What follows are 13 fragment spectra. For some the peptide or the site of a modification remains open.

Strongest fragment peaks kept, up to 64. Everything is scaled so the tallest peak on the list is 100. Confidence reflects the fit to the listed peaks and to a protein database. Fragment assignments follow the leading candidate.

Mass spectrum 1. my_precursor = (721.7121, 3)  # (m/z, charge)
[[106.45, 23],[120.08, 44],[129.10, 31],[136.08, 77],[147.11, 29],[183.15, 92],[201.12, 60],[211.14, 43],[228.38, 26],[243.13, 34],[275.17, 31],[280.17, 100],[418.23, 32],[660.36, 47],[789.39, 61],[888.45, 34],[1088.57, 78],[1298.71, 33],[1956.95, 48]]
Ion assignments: 147.11 (y1 +K), 275.17 (y3 +AG), 418.23 (y4 +E[Methyl]), 660.36 (y6 +EL), 789.39 (y7 +E), 888.45 (y8 +V), 1088.57 (y10 +SL), 1298.71 (y12 +PI), 129.10 (y1-H2O), 183.15 (IP-CO internal), 201.12 (SI internal), 211.14 (IP internal), 243.13 (EL internal), 136.08 (immonium Y)
Ranking:
1. YGNTSAASIPISLVEELE[Methyl]AGK [0.40]

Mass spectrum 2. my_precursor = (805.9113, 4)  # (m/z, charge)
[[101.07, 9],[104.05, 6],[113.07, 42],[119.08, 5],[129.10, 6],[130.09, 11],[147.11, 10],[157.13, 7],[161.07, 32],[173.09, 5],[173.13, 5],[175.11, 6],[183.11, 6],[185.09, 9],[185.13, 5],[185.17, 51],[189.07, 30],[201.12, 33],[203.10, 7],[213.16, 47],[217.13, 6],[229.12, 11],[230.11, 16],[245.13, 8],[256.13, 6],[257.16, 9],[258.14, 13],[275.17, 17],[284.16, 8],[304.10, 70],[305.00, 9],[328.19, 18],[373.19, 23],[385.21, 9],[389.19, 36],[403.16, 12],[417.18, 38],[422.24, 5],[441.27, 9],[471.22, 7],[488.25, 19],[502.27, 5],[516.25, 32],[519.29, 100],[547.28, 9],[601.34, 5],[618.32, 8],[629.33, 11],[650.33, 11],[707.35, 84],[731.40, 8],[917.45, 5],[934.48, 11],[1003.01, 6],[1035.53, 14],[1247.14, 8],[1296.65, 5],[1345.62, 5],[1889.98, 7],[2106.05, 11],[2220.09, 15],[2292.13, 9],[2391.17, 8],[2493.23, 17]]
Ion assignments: 147.11 (y1 +K), 275.17 (y2 +Q), 422.24 (y3 +F), 519.29 (y4 +P), 650.33 (y5 +M), 707.35 (y6 +G), 934.48 (y8 +QV), 1035.53 (y9 +T), 1889.98 (y16), 1003.01 (y17^2+ +D), 2106.05 (y18 +T), 2220.09 (y19 +N), 2493.23 (y22 +TTA), 1296.65 (y23^2+ +V), 189.07 (b2 +GM), 304.10 (b3 +D), 417.18 (b4 +I), 516.25 (b5 +V), 629.33 (b6 +I), 129.10 (y1-H2O), 130.09 (y1-NH3), 257.16 (y2-H2O), 258.14 (y2-NH3), 502.27 (y4-NH3), 917.45 (y8-NH3), 161.07 (a2), 389.19 (a4), 488.25 (a5), 601.34 (a6), 173.09 (TA internal), 173.13 (VT-CO internal), 175.11 (TT-CO internal), 183.11 (VT-H2O internal), 185.09 (TT-H2O internal), 185.17 (IV-CO internal), 201.12 (VT internal), 203.10 (TT internal), 213.16 (IV internal), 217.13 (PF-CO internal), 229.12 (DI internal), 230.11 (TQ internal), 245.13 (PF internal), 328.19 (DIV internal), 373.19 (PFQ internal), 441.27 (DIVI internal), 101.07 (immonium Q), 104.05 (immonium M)
Ranking:
1. GMDIVIVTTANTDE[Methyl]EARELLTQVGMPFQK [0.25]
2. GMDIVIVTTANTDEE[Methyl]ARELLTQVGMPFQK [0.25]
3. GMDIVIVTTANTDEEARE[Methyl]LLTQVGMPFQK [0.25]
4. GMDIVIVTTANTDEEAR[Methyl]ELLTQVGMPFQK [0.10]
Same sequence; the site is what is uncertain.
Protein: Large ribosomal subunit protein uL5 (rplE, P12877)

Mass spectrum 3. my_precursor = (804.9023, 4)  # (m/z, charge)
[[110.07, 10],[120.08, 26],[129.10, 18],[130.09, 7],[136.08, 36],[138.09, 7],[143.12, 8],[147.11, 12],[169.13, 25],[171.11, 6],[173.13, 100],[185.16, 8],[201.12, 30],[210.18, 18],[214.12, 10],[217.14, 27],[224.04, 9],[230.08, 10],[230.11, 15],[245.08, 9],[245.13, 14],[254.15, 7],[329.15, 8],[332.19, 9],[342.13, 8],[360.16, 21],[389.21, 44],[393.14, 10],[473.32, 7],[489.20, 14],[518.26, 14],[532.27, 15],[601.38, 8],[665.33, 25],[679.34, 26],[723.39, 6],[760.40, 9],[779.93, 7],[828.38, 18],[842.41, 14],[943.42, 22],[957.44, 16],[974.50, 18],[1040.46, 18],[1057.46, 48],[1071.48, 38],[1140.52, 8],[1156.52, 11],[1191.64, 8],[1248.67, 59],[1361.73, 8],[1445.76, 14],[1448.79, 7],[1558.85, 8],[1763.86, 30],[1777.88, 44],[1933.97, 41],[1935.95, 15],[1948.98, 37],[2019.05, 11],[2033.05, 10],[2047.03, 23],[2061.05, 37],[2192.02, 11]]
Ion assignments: 147.11 (y1 +K), 138.09 (y2^2+ +Q), 332.19 (y3 +G), 389.21 (y4 +G), 518.26 (y5 +E), 665.33 (y6 +F), 828.38 (y7 +Y), 943.42 (y8 +D), 1057.46 (y9 +N), 1156.52 (y10 +V), 245.13 (b2 +LM), 360.16 (b3 +D), 489.20 (b4 +E), 1777.88 (b16), 974.50 (b18^2+ +LG), 2061.05 (b19 +L), 129.10 (y1-H2O), 130.09 (y1-NH3), 1763.86 (y17-H2O), 217.14 (a2), 254.15 (PVG internal), 329.15 (VND internal), 342.13 (DEP internal), 393.14 (NDY internal), 120.08 (immonium F), 136.08 (immonium Y)
Ranking:
1. LMDEPE[Methyl]DKLPRPVGADLGLVNDYFEGGQK [0.35]
2. LMDEPEDKLPR[Methyl]PVGADLGLVNDYFEGGQK [0.20]
3. LMDEPED[Methyl]KLPRPVGADLGLVNDYFEGGQK [0.15]
4. LMDEPEDKLPRPVGAD[Methyl]LGLVNDYFEGGQK [0.15]
Same sequence; the site is what is uncertain.

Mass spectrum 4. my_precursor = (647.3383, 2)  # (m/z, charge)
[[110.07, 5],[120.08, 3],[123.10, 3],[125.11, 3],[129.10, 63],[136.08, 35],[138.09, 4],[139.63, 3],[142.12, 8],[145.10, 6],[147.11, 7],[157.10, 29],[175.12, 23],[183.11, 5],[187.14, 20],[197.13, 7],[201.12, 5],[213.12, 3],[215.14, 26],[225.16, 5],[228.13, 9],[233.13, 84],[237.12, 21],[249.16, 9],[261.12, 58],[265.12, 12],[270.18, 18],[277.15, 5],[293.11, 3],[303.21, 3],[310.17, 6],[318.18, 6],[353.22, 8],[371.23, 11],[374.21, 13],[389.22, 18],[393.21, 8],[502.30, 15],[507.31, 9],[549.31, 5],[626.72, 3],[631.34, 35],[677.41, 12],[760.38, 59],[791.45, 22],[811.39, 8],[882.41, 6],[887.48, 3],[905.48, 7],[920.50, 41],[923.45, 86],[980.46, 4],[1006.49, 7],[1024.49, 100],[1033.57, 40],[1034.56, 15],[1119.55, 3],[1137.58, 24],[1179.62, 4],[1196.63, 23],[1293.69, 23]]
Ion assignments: 175.12 (y1 +R), 318.18 (y2 +E[Methyl]), 389.22 (y3 +A), 502.30 (y4 +I), 631.34 (y5 +E), 760.38 (y6 +E), 923.45 (y7 +Y), 1024.49 (y8 +T), 1137.58 (y9 +L), 157.10 (b2 +GV), 270.18 (b3 +L), 371.23 (b4 +T), 1119.55 (b10), 1006.49 (y8-H2O), 353.22 (b4-H2O), 129.10 (a2), 187.14 (LT-CO internal), 197.13 (LT-H2O internal), 215.14 (LT internal), 237.12 (TY-CO internal), 265.12 (TY internal), 293.11 (YE internal), 136.08 (immonium Y)
Ranking:
1. GVLTYEEIAE[Methyl]R [0.90]
PTMs: methylation on E10
Chemical formula: C57H92N14O20
Protein: RNA polymerase sigma factor SigA (sigA, P06224)

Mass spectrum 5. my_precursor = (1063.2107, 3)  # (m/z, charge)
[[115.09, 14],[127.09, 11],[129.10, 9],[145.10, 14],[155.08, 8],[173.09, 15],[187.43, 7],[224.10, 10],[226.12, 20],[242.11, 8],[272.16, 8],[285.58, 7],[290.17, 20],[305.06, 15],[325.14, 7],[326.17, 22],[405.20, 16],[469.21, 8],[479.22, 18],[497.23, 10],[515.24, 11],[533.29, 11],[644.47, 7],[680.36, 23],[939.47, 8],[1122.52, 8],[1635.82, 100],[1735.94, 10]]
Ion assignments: 290.17 (y2 +E[Methyl]K), 405.20 (y3 +D), 533.29 (y4 +K), 680.36 (y5 +F), 1635.82 (y14), 173.09 (b2 +TA), 515.24 (b6), 129.10 (y1-H2O), 272.16 (y2-H2O), 155.08 (b2-H2O), 497.23 (b6-H2O), 145.10 (a2), 224.10 (GPS-H2O internal), 226.12 (PQ internal), 242.11 (GPS internal), 326.17 (PVE internal)
Ranking:
1. TAGPSTPVEITGLNDVPQAGDQFLVFKDE[Methyl]K [0.40]

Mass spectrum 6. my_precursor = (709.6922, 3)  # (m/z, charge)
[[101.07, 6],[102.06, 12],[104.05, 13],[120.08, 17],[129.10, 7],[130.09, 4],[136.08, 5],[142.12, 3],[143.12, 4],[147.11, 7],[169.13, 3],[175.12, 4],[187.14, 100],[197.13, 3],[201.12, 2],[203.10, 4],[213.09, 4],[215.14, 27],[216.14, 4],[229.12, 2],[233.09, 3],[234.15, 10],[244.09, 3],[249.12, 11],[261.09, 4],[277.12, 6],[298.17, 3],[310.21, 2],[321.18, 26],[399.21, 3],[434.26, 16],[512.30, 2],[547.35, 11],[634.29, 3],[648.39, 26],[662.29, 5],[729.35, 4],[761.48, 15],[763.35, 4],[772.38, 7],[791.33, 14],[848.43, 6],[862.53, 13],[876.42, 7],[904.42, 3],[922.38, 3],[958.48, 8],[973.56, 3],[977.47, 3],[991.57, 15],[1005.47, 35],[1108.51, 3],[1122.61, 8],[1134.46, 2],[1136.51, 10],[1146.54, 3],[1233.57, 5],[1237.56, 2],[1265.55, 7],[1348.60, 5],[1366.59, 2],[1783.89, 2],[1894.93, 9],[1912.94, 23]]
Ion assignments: none made
Ranking: not identified

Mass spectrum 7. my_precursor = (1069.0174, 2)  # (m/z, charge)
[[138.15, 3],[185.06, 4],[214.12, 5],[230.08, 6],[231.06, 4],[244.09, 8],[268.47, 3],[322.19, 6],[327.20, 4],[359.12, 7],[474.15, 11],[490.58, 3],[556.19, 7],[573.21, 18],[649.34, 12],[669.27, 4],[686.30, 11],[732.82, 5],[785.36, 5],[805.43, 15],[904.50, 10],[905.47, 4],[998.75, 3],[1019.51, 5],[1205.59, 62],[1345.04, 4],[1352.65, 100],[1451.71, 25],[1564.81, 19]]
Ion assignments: 322.19 (y2 +FR), 649.34 (y6), 805.43 (y8 +GV), 904.50 (y9 +V), 1019.51 (y10 +D), 1205.59 (y12 +GE), 1352.65 (y13 +F), 1451.71 (y14 +V), 1564.81 (y15 +L), 230.08 (b2 +ND), 359.12 (b3 +E), 474.15 (b4 +N[Deamidated]), 573.21 (b5 +V), 686.30 (b6 +L), 785.36 (b7 +V), 556.19 (b5-NH3), 669.27 (b6-NH3), 214.12 (VN internal)
Ranking:
1. NDEN[Deamidated]VLVFGEDVGVNGGVFR [0.95]
PTMs: deamidation on N4
Chemical formula: C93H141N25O33
Protein: Pyruvate dehydrogenase E1 component subunit beta (pdhB, P21882)

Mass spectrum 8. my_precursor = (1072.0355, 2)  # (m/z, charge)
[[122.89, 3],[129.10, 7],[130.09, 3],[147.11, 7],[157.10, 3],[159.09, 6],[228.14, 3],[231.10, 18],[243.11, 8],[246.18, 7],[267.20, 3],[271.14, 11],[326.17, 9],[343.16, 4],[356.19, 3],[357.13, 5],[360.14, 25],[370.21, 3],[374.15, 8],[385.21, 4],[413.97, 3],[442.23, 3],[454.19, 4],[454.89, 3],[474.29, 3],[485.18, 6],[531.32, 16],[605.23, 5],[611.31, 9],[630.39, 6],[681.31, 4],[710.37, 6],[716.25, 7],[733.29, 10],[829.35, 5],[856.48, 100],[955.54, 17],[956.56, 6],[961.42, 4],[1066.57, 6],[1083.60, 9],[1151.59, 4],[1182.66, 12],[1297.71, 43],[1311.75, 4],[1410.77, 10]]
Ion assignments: none made
Ranking: no peptide assigned

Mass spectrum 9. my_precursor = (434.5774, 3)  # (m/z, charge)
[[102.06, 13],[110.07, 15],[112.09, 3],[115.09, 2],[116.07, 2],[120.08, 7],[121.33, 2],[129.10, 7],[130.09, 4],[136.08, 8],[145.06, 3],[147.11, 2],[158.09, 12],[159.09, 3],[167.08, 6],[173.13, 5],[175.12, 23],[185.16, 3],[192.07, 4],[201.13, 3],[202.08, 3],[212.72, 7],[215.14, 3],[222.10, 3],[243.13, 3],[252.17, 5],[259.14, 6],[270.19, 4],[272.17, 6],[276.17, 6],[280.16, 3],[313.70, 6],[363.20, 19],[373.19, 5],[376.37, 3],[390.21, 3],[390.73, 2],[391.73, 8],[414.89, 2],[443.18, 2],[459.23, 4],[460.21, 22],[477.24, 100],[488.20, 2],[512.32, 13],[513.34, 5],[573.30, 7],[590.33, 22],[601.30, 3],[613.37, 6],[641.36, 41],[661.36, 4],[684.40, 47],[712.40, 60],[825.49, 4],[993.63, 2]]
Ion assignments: none made
Ranking: not identified

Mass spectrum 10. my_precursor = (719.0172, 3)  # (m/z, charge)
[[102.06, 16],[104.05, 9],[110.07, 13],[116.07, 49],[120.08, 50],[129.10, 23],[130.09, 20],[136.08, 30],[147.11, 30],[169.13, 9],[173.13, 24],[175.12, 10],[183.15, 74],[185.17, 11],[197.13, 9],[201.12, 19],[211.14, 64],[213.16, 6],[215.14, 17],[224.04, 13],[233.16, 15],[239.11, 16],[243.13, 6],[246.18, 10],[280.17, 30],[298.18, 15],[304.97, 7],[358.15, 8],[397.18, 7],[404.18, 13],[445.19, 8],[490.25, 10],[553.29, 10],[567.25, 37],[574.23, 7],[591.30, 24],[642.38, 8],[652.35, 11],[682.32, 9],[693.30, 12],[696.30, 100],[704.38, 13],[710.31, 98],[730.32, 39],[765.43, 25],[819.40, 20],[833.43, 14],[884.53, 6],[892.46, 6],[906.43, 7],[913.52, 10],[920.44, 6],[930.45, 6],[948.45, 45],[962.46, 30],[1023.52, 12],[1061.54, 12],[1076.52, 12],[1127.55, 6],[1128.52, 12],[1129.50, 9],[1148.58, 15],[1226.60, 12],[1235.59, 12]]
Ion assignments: 147.11 (y1 +K), 246.18 (y2 +V), 490.25 (y4 +DE), 591.30 (y5 +T), 704.38 (y6 +L), 819.40 (y7 +D), 948.45 (y8 +E), 1061.54 (y9 +L), 1148.58 (y10 +S), 1235.59 (y11 +S), 239.11 (b2 +HT), 567.25 (b5 +VDN), 710.31 (b6 +E[Methyl]), 404.18 (b7^2+ +P), 920.44 (b8 +L), 129.10 (y1-H2O), 130.09 (y1-NH3), 930.45 (y8-H2O), 682.32 (a6), 280.17 (PLS-H2O internal), 298.18 (PLS internal), 445.19 (SLED internal), 102.06 (immonium E), 110.07 (immonium H)
Ranking:
1. HTVDNE[Methyl]PLSSLEDLTDEVK [0.85]
PTMs: methylation on E6
Chemical formula: C91H147N23O37
Protein: Iron-sulfur cluster assembly protein SufD (sufD, O32165)

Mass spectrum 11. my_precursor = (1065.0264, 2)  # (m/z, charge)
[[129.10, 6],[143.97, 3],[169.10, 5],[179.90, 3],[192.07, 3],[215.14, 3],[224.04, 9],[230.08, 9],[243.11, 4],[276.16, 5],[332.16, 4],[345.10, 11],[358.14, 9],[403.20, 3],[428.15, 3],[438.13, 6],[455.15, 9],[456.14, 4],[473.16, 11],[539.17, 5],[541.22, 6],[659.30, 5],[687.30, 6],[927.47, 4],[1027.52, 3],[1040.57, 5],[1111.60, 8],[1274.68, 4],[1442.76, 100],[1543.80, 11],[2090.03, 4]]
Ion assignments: 276.16 (y2 +EK), 927.47 (y8), 1040.57 (y9 +L), 1111.60 (y10 +A), 1274.68 (y11 +Y), 1442.76 (y13 +PA), 1543.80 (y14 +T), 243.11 (b3 +GAN), 358.14 (b4 +D), 473.16 (b5 +D), 687.30 (b7 +IT), 129.10 (y1-H2O), 1027.52 (y19-H2O^2+), 455.15 (b5-H2O), 456.14 (b5-NH3), 659.30 (a7), 169.10 (PA internal), 230.08 (ND internal), 332.16 (PAY internal), 345.10 (NDD internal), 403.20 (PAYA internal)
Ranking:
1. GANDDITPAYALN[Ammonia-loss]ALEQIEK [0.55]
2. GANDDITPAYALNALEQ[Ammonia-loss]IEK [0.10]
Same sequence; the site is what is uncertain.

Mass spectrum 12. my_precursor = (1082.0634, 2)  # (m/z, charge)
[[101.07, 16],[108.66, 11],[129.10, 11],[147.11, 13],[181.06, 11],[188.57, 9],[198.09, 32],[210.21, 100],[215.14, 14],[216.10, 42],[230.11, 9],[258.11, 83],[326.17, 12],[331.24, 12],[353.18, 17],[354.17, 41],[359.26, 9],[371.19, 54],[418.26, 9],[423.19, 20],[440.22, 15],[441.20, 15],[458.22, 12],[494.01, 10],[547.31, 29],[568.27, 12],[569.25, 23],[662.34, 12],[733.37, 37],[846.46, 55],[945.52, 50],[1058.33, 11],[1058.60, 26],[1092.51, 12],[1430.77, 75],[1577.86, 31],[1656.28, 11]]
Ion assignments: none made
Ranking: not identified

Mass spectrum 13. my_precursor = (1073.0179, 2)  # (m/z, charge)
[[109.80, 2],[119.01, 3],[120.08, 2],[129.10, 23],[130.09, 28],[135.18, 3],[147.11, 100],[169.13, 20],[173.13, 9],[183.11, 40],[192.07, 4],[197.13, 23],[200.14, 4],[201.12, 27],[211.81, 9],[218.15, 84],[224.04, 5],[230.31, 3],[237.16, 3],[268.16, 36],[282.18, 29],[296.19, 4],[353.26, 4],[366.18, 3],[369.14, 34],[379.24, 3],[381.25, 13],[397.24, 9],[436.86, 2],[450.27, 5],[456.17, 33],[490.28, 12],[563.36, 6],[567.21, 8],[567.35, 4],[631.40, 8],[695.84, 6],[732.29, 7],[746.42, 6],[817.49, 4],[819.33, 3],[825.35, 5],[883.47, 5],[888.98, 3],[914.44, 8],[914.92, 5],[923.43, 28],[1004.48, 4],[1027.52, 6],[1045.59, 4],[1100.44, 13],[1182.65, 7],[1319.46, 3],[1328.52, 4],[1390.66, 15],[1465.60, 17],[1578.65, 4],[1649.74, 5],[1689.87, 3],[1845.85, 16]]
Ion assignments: 147.11 (y1 +K), 218.15 (y2 +A), 369.14 (y3 +C[+47.9847]), 456.17 (y4 +S), 732.29 (y6 +FE), 819.33 (y7 +S), 1100.44 (y10 +HGS), 1328.52 (y12 +LD), 1465.60 (y13 +H), 1649.74 (y15 +AI), 825.35 (y15^2+), 1845.85 (y17 +PV), 923.43 (y17^2+), 201.12 (b2 +VT), 397.24 (b4 +VP), 567.35 (b6 +VA), 817.49 (b8 +IH), 1045.59 (b10 +LD), 1182.65 (b11 +H), 1689.87 (b16), 129.10 (y1-H2O), 130.09 (y1-NH3), 200.14 (y2-H2O), 567.21 (y5-H2O), 914.92 (y17-NH3^2+), 183.11 (b2-H2O), 282.18 (b3-H2O), 379.24 (b4-H2O), 173.13 (a2), 169.13 (VP-CO internal), 197.13 (VP internal), 268.16 (PVA internal), 381.25 (PVAI internal), 120.08 (immonium F)
Ranking:
1. VTVPVAIHLDHGSSFESC[+47.9847]AK [0.40]

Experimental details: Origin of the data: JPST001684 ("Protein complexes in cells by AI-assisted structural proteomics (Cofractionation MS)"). Source organism: Bacillus subtilis subsp. subtilis str. 168. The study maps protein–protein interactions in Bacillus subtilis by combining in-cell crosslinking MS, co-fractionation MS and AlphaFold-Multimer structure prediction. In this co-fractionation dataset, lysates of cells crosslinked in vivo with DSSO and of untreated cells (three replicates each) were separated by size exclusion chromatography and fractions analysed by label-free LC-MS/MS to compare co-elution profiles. Enzyme used for proteolysis: trypsin. Run on Q Exactive.